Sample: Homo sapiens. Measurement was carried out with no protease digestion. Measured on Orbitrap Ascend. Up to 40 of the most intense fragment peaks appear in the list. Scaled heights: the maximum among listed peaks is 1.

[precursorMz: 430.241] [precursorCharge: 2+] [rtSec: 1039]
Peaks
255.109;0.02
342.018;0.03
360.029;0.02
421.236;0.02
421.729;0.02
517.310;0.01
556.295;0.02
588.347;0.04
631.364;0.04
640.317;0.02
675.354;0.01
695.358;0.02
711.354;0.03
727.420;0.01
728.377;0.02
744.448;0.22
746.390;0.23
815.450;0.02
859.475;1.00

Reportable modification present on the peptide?
No, none.

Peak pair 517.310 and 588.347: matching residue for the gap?
A difference of 71.037 is observed; it matches alanine (A), residue mass 71.037.

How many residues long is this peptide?
It contains 8 residues.

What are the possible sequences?
DRAGRTAL
ID confidence: very strong, 99%
Other contenders: none in contention

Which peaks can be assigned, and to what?
859.48 (prec), 744.45 (y7), 588.35 (y6), 711.35 (b7-NH3), 421.73 (prec-NH3^2+), 640.32 (b6-NH3), 255.11 (b2-NH3), 728.38 (b7), 556.30 (b5), 421.24 (prec-H2O^2+), 517.31 (y5), 727.42 (y7-NH3)

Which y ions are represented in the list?
y5, y6 and y7.

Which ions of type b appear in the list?
b5 and b7.

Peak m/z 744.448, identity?
mz=744.448; ion=y7; description=the last 7 residues (RAGRTAL), charge 1+